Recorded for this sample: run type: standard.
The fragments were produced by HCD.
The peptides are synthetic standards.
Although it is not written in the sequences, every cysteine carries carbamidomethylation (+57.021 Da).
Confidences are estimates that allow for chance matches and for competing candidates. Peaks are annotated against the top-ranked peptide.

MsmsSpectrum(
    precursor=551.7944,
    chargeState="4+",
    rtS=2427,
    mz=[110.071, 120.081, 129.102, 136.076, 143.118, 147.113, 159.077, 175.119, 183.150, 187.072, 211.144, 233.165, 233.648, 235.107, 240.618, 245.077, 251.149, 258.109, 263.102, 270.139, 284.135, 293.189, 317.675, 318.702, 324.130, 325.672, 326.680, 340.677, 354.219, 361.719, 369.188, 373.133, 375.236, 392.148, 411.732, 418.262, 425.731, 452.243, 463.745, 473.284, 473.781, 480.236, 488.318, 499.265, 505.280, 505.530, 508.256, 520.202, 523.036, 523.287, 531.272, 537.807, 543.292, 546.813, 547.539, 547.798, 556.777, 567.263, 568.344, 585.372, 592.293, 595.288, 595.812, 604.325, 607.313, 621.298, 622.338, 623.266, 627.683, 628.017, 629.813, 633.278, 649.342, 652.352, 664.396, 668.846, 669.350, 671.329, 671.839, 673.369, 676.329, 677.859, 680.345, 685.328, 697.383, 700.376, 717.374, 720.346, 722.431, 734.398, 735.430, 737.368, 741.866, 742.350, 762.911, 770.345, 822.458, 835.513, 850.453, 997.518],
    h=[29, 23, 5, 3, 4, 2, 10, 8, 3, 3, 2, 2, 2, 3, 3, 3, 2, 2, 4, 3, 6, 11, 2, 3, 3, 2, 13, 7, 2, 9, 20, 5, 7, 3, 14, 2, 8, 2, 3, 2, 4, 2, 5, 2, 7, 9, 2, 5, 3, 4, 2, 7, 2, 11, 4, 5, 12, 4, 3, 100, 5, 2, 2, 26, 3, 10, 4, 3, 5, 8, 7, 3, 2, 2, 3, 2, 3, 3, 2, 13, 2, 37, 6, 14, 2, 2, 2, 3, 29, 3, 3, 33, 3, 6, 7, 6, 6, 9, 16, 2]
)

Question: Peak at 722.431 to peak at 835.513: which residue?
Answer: The residue mass of leucine or isoleucine (L/I) is 113.084, which matches the gap of 113.082.

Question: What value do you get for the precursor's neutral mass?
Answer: 2203.148 Da. Working: subtract the proton mass 1.00728 from the m/z, then multiply by 4.

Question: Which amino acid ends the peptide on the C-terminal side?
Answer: Arginine (R).

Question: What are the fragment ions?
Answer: 110.071 is H immonium; 120.081 is F immonium; 159.077 is a2; 175.119 is y1; 183.150 is int. PL-CO; 187.072 is b2; 211.144 is int. PL; 235.107 is int. FD-CO; 240.618 is b4++; 245.077 is int. DE; 251.149 is int. LH; 258.109 is int. EQ; 263.102 is int. FD; 284.135 is b5++; 293.189 is y5++; 324.130 is b3; 340.677 is b6++; 361.719 is y6++; 369.188 is b7++; 373.133 is int. DEQ; 375.236 is y3; 418.262 is y7++; 425.731 is b8++; 452.243 is y11+++; 473.284 is y8-H2O++; 473.781 is y8-NH3++; 480.236 is b4; 488.318 is y4; 499.265 is b9++; 505.280 is y17++++; 505.530 is y17++++ M+1; 520.202 is int. FDEQ; 523.036 is y18++++; 523.287 is y18++++ M+1; 537.807 is y9-H2O++; 546.813 is y9++; 547.539 is precursor-NH3++++; 556.777 is b10++; 567.263 is b5; 568.344 is y5-NH3; 585.372 is y5; 595.812 is y10-NH3++; 604.325 is y10++; 621.298 is b11++; 627.683 is y16+++; 628.017 is y16+++ M+1; 652.352 is a6; 669.350 is y11-NH3++; 673.369 is y17+++; 676.329 is b12-H2O++; 677.859 is y11++; 680.345 is b6; 685.328 is b12++; 720.346 is b7-NH3; 722.431 is y6; 734.398 is y12++; 737.368 is b7; 741.866 is b13++; 762.911 is y13++; 822.458 is a8; 835.513 is y7; 850.453 is b8; 997.518 is b9

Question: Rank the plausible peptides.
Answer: DAHRSLGIFDEQLHPLTVR
Chance of being right: 99%